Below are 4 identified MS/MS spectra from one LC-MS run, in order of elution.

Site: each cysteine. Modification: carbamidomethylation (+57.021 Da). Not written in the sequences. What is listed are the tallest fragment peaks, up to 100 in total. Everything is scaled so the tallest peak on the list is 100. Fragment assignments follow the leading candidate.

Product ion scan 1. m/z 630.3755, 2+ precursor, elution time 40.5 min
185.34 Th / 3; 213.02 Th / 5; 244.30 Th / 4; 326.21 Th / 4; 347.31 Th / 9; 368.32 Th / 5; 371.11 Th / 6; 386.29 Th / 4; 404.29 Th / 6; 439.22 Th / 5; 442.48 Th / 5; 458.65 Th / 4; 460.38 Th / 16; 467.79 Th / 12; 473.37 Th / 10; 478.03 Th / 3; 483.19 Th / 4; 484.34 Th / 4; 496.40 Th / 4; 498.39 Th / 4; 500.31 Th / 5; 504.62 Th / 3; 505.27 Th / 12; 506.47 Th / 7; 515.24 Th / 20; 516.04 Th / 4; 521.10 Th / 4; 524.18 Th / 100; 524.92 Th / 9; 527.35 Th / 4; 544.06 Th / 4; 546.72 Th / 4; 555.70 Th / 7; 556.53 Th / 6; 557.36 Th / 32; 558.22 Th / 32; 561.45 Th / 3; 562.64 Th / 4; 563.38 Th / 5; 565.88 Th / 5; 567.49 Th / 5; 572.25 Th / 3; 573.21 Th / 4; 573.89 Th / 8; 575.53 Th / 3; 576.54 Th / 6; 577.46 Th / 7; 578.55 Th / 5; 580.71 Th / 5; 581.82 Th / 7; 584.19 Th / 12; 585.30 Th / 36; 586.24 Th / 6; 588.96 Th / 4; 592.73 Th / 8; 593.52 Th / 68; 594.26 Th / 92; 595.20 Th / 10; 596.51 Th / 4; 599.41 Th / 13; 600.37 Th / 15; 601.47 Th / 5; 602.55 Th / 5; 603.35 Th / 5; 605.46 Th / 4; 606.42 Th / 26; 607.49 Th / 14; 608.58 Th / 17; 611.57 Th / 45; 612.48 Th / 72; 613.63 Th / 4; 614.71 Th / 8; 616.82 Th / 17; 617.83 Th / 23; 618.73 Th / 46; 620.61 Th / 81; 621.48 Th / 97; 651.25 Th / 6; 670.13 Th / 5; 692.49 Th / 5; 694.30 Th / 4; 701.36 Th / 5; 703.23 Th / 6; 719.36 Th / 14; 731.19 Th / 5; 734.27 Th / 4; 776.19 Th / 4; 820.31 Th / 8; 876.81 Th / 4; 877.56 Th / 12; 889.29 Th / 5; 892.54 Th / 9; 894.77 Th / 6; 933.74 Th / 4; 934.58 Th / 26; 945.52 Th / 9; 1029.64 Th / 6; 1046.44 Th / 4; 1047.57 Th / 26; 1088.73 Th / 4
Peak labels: 368.32 (y3+), 505.27 (y4+), 719.36 (y6+), 877.56 (y8+), 934.58 (y9+), 467.79 (y9++), 1047.57 (y10+), 524.18 (y10++), 326.21 (b3+), 892.54 (b9+), 600.37 (y5-H2O+), 1029.64 (y10-H2O+), 185.34 (a2+), 621.48 (precursor-H2O++)
Top candidate: IVLGGTTIHNTK(+6.02) (99%)
Molecular formula: C49[13C]6H96N16O17 | Calculated monoisotopic mass: 1258.7341 Da

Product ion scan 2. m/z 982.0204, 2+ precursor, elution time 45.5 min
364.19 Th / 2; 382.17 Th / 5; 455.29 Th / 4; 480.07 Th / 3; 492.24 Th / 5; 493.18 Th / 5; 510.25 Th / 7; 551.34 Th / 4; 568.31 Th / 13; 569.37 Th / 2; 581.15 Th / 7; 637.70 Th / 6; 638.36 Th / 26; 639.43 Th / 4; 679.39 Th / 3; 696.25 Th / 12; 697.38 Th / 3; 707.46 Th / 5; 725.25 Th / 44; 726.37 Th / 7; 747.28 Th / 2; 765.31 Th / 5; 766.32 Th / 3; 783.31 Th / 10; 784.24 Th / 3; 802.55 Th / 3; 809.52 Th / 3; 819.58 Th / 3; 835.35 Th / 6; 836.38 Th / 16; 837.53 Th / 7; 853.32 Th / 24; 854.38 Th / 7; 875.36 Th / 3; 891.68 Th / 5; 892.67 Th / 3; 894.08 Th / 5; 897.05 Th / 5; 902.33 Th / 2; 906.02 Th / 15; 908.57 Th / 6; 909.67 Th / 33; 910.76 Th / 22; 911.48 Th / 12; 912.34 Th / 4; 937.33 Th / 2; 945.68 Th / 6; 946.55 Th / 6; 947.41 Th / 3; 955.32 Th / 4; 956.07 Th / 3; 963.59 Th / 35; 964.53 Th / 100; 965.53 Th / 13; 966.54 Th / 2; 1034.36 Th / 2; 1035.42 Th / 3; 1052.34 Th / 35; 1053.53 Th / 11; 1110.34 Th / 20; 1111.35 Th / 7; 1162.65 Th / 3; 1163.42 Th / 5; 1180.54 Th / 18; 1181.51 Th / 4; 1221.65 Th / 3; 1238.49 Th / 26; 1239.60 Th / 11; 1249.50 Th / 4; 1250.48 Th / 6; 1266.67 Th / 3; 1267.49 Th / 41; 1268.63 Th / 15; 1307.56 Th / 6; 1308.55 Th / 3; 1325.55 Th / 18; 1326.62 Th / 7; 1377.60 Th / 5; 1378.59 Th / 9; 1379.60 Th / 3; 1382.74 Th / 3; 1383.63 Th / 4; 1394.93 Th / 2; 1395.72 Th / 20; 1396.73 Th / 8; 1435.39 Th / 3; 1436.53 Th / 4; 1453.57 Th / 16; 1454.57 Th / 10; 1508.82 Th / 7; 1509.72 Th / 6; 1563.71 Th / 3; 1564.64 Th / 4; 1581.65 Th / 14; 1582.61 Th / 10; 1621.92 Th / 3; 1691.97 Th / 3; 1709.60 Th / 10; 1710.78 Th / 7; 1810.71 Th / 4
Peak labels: 382.17 (y3+), 510.25 (y4+), 581.15 (y5+), 638.36 (y6+), 725.25 (y7+), 853.32 (y8+), 1052.34 (y10+), 1180.54 (y11+), 1267.49 (y12+), 1395.72 (y13+), 875.36 (y16++), 568.31 (b6+), 696.25 (b7+), 783.31 (b8+), 1110.34 (b11+), 1238.49 (b12+), 1325.55 (b13+), 1453.57 (b15+), 1581.65 (b16+), 1709.60 (b17+), 1810.71 (b18+), 364.19 (y3-H2O+), 492.24 (y4-H2O+), 835.35 (y8-H2O+), 836.38 (y8-NH3+), 1034.36 (y10-H2O+), 1035.42 (y10-NH3+), 1163.42 (y11-NH3+), 1249.50 (y12-H2O+), 1250.48 (y12-NH3+), 1377.60 (y13-H2O+), 1378.59 (y13-NH3+), 679.39 (b7-NH3+), 765.31 (b8-H2O+), 1307.56 (b13-H2O+), 1436.53 (b15-NH3+), 1563.71 (b16-H2O+), 1564.64 (b16-NH3+), 911.48 (b9+ or y17++), 569.37 (b6+ isotope), 639.43 (y6+ isotope), 697.38 (b7+ isotope), 726.37 (y7+ isotope), 784.24 (b8+ isotope), 837.53 (y8-NH3+ isotope), 854.38 (y8+ isotope), 1053.53 (y10+ isotope), 1111.35 (b11+ isotope), 1181.51 (y11+ isotope), 1239.60 (b12+ isotope), 1268.63 (y12+ isotope), 1326.62 (b13+ isotope), 1379.60 (y13-NH3+ isotope), 1396.73 (y13+ isotope), 1454.57 (b15+ isotope), 1582.61 (b16+ isotope), 1710.78 (b17+ isotope)
Top candidate: AAAQLLQSQAQQSGAQQTK(+6.02) (99%)
Molecular formula: C74[13C]6H137N27O30 | Calculated monoisotopic mass: 1962.0226 Da

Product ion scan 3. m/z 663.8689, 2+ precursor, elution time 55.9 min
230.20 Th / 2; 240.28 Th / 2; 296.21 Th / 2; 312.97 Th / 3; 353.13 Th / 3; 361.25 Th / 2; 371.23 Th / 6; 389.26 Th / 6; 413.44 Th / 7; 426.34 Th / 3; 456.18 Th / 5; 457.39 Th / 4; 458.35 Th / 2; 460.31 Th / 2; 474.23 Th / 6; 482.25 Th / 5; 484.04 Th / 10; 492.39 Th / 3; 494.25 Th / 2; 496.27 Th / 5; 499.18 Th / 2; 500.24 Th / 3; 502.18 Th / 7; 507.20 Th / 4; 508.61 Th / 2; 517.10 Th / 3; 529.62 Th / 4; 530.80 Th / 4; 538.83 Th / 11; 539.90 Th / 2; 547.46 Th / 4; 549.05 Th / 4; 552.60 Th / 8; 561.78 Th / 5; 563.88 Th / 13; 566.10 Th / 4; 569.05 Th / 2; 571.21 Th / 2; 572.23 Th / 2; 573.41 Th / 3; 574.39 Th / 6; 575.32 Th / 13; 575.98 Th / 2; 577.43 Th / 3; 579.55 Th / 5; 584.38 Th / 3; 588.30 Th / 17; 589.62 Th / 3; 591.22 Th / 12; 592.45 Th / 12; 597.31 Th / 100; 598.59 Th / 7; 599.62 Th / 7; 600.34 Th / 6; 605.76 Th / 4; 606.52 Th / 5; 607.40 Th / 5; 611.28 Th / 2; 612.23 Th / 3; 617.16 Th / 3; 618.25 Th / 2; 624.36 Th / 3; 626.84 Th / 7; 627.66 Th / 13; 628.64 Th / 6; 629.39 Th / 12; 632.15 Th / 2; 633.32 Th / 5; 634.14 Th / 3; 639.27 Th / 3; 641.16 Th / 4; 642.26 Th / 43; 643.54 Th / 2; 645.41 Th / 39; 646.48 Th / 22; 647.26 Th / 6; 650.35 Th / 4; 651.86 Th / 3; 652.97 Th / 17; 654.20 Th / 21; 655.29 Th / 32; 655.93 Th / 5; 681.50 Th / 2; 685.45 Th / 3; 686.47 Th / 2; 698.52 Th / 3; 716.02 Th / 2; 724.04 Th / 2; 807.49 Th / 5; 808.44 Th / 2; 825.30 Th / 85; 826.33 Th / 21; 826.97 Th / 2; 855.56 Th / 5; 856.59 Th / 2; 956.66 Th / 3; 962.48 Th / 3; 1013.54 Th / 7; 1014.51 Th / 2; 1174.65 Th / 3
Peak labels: 361.25 (y3+), 629.39 (y6+), 825.30 (y8+), 956.66 (y9+), 1013.54 (y10+), 563.88 (y11++), 371.23 (b4+), 502.18 (b5+), 698.52 (b7+), 1174.65 (b12+), 588.30 (b12++), 296.21 (b3-H2O+), 353.13 (b4-H2O+), 474.23 (a5+), 655.29 (precursor-H2O++), 826.33 (y8+ isotope), 1014.51 (y10+ isotope)
Top candidate: ISLGMPVGPNAHK(+6.02) (99%)
Molecular formula: C52[13C]6H97N17O16S | Calculated monoisotopic mass: 1325.7221 Da

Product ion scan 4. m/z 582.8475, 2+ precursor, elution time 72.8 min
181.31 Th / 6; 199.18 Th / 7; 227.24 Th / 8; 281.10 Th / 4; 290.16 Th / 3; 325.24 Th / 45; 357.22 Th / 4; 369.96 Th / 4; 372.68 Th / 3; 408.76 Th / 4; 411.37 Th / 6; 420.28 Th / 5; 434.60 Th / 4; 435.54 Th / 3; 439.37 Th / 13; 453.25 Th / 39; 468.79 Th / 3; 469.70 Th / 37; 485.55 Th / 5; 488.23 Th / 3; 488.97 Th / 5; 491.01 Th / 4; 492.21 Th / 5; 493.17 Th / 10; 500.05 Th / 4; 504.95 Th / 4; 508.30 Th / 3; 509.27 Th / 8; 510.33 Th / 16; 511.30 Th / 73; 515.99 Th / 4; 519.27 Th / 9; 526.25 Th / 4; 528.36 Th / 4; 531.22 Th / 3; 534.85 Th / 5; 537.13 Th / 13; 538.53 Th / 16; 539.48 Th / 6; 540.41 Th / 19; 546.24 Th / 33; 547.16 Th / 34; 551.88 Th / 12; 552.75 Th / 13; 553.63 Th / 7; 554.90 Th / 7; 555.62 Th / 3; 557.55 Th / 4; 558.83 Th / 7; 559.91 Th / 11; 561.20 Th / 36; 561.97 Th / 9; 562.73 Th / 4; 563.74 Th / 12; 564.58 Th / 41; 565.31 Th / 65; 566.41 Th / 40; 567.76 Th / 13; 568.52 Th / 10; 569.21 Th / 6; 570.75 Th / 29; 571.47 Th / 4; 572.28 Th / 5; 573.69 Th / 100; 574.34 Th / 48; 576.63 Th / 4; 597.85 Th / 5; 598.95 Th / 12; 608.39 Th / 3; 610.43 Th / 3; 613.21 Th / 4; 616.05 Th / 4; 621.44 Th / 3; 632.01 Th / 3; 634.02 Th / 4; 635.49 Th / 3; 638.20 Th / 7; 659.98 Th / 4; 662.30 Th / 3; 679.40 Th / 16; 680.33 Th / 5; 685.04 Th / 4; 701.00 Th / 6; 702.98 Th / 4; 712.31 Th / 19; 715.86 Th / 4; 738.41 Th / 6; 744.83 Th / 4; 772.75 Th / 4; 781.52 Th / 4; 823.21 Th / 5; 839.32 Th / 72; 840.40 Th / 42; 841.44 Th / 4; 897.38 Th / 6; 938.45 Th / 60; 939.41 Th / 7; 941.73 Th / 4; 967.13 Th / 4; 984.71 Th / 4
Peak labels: 325.24 (y3+), 453.25 (y4+), 679.40 (y6+), 839.32 (y7+), 938.45 (y8+), 469.70 (y8++), 227.24 (b2+), 712.31 (b6+), 897.38 (b8+), 199.18 (a2+), 573.69 (precursor-H2O++), 680.33 (y6+ isotope), 939.41 (y8+ isotope)
Top candidate: ILVCLLQGSR(+6.02) (99%)
Molecular formula: C44[13C]6H91N15O14S | Calculated monoisotopic mass: 1163.6792 Da

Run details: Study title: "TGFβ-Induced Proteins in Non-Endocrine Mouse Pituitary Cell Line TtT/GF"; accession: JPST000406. Sample: Mus musculus. Conditions of this sample: strain: TtT/GF; material: cultured cells; silac mix: vehicle (light) and TGFβ (heavy); fraction: fraction 23. Protein digestion was performed with trypsin. Acquired on LTQ Orbitrap. MS2 resolution: low (0.5 m/z tolerance).